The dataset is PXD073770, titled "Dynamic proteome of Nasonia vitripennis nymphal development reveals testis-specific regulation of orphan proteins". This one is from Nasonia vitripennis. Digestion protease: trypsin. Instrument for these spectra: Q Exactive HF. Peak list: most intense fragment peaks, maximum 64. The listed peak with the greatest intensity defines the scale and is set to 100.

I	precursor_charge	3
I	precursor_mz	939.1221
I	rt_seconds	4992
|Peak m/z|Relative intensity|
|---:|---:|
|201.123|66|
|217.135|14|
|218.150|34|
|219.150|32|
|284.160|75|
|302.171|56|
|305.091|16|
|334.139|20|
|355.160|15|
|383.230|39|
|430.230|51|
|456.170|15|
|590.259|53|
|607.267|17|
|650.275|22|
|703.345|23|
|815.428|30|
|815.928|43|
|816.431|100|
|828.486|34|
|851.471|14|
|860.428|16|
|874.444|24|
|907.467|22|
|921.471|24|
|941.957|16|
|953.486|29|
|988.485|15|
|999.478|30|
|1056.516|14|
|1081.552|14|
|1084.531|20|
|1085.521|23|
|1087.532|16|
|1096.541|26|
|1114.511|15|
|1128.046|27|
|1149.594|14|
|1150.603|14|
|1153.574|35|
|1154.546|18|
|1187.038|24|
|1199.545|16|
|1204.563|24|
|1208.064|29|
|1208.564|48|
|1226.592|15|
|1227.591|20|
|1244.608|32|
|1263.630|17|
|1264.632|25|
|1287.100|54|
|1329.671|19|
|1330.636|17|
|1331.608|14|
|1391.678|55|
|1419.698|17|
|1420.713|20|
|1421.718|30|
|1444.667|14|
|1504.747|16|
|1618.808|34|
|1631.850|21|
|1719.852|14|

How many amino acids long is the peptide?
Number of residues: 24.

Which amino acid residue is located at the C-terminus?
Lysine [K].

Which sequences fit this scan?
SITVC[Carbamidomethyl]SGIDYTNIFYQHLIC[Carbamidomethyl]PDAK
Estimated probability: 0.99

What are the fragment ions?
816.431 = y7, 284.160 = b3-H2O, 201.123 = b2, 302.171 = b3, 1391.678 = y11, 590.259 = y5, 430.230 = y4, 1208.564 = y20^2 M+1, 383.230 = b4-H2O, 1618.808 = y13, 218.150 = y2, 1244.608 = y10, 999.478 = y16^2, 953.486 = y8, 1208.064 = y20^2, 1128.046 = y19^2, 703.345 = y6, 1227.591 = y10-NH3, 1084.531 = y18^2, 941.957 = y15^2, 305.091 = internal C[Carbamidomethyl]SG, 1504.747 = y12, 860.428 = y14^2, 1199.545 = y20-NH3^2, 1226.592 = y10-H2O, 1719.852 = y14, 1081.552 = y9

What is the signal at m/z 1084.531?
That's y18^2 at m/z 1084.531, in other words the last 18 residues (GIDYTNIFYQHLICPDAK), charge 2+.